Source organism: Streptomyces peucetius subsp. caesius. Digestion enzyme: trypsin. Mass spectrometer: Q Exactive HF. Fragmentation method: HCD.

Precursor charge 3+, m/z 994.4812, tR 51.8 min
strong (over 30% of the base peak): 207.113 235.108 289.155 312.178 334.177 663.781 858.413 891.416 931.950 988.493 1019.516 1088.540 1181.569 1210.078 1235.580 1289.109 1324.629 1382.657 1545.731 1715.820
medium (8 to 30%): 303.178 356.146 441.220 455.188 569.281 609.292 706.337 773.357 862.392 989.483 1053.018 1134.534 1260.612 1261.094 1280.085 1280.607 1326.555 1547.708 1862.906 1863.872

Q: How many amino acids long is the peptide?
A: 27 residues long.

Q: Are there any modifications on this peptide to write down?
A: Nope.

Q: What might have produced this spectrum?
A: VAYAGTGGEAELFGLYFTDKGQHQEHR
Assignment confidence: 0.99
Other contenders: none found

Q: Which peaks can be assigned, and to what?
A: b3 334.177 | y8 1019.516 | y21(2+) 1210.078 | internal-AY 235.108 | internal-AY-CO 207.113 | y7 891.416 | y11 1382.657 | y23(2+) 1289.109 | y12 1545.731 | y2 312.178 | y14 1715.820 | y14(2+) 858.413 | y16(2+) 988.493 | y15(2+) 931.950 | y18(2+) 1088.540 | y10 1235.580 | y24(2+) 1324.629 | y20(2+) 1181.569 | y15 1862.906 | y5 706.337 | y17(2+) 1053.018 | y4 569.281 | y22(2+) 1260.612 | y9 1134.534 | y12(2+) 773.357 | y3 441.220 | y23-NH3(2+) 1280.607 | y23-H2O(2+) 1280.085 | y10-H2O(2+) 609.292

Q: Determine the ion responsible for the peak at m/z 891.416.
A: At m/z 891.416 the ion is y7, which denotes the last 7 residues (GQHQEHR), charge 1+.

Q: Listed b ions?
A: b3.

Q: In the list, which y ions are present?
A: y2, y3, y4, y5, y7, y8, y9, y10, y11, y12, y14, y15, y16, y17, y18, y20, y21, y22, y23 and y24.